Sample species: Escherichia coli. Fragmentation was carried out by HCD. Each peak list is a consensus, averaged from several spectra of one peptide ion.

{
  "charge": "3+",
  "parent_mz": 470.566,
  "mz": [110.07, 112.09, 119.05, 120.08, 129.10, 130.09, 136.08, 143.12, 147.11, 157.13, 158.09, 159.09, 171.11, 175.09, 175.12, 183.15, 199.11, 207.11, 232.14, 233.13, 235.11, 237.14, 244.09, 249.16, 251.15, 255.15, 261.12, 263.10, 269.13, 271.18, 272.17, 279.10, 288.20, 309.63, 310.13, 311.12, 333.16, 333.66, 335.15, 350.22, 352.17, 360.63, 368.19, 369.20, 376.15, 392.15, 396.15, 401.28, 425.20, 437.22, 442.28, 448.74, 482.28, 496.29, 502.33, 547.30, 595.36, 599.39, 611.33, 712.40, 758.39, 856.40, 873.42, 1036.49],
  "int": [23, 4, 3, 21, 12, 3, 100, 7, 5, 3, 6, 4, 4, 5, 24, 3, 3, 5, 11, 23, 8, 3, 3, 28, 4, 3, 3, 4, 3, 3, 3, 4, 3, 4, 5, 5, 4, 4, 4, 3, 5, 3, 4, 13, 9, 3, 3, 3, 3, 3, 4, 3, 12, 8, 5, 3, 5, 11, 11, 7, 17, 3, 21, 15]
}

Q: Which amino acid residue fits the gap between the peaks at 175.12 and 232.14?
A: Here the gap is 57.02, a match for glycine (G) with its residue mass of 57.02.

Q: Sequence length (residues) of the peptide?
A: 11 residues.

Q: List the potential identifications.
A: YIPYDFELHGR (confidence 99%)

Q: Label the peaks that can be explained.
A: 136.08: Imm-Y; 249.16: a2; 175.12: y1; 110.07: Imm-H; 233.13: internal-PY-CO; 873.42: y7; 120.08: Imm-F; 758.39: y6; 1036.49: y8; 369.20: y3; 482.28: y4; 611.33: y5; 232.14: y2; 376.15: internal-PYD; 235.11: internal-DF-CO; 158.09: y1-NH3; 352.17: y3-NH3; 263.10: internal-DF; 279.10: internal-YD; 112.09: Imm-R-NH3; 251.15: internal-LH; 392.15: internal-DFE; 856.40: y7-NH3; 437.22: y7++; 261.12: internal-PY